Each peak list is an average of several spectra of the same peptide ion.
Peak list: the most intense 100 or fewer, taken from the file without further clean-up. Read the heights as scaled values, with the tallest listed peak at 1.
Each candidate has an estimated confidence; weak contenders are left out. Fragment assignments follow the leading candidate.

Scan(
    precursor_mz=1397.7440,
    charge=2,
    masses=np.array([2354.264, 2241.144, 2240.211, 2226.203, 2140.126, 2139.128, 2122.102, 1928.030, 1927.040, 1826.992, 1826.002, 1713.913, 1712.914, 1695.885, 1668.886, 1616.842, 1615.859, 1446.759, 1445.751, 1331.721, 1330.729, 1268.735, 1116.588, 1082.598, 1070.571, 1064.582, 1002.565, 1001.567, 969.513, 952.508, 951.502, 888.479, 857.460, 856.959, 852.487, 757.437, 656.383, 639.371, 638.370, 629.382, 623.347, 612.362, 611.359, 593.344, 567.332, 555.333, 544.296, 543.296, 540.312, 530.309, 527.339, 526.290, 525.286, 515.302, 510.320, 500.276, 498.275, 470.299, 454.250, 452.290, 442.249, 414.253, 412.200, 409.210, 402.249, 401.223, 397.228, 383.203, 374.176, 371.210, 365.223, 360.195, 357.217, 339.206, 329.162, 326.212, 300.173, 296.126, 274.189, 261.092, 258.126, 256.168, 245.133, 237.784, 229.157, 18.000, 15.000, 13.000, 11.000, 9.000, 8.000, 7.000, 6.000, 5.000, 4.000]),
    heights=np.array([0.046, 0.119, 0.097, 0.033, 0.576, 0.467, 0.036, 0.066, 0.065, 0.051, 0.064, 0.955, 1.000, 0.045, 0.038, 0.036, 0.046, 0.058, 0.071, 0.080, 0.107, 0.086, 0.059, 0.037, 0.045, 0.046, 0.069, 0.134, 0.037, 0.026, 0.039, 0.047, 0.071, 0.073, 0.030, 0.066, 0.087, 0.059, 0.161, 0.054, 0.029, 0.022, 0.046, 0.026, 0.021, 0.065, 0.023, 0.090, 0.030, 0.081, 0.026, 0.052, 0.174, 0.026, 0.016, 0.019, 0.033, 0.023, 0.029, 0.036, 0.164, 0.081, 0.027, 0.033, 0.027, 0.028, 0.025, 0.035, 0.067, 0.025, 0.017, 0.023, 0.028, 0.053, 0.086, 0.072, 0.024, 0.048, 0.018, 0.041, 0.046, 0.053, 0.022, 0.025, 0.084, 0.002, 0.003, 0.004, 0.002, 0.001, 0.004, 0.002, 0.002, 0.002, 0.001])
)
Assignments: 1712.914 is y15, 1713.913 is y15 13C, 2140.126 is y19 13C, 2139.128 is y19, 442.249 is b4, 638.370 is b6-H2O, 1001.567 is y8, 1330.729 is y11, 656.383 is b6, 329.162 is internal AAW, 530.309 is y4, 414.253 is a4, 1331.721 is y11 13C, 856.959 is y15++, 857.460 is y15++ 13C, 1445.751 is y12, 1002.565 is y8 13C, 757.437 is y6, 1928.030 is y17 13C, 555.333 is b5, 1927.040 is y17, 1826.002 is y16, 639.371 is b6-H2O 13C, 1116.588 is y9, 1446.759 is y12 13C, 629.382 is y5, 256.168 is b3, 1826.992 is y16 13C, 888.479 is y7, 258.126 is internal AW, 1064.582 is b10-H2O, 1615.859 is y14, 1695.885 is y15-NH3, 951.502 is b9-H2O, 1082.598 is b10, 969.513 is b9, 2122.102 is y19-NH3, 1616.842 is y14 13C, 498.275 is internal WLTP, 401.223 is internal WLT, 402.249 is y3, 527.339 is a5, 952.508 is b9-H2O 13C, 371.210 is internal AWL, 300.173 is internal WL, 245.133 is internal LM, 274.189 is y2
What it could be:
1. IAAWLTPDTIPGLDTLDLMQVQQVR, probability 0.99
Chemical formula: C125H204N32O38S
Theoretical neutral mass: 2793.4735 Da
Cleavages seen: 18 of 24
Order not fixed by the main ion series: I1-A3, P7-D8, G12-L13, T15-L16, V24-R25

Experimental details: Sample from Escherichia coli. Ion dissociation was performed by HCD.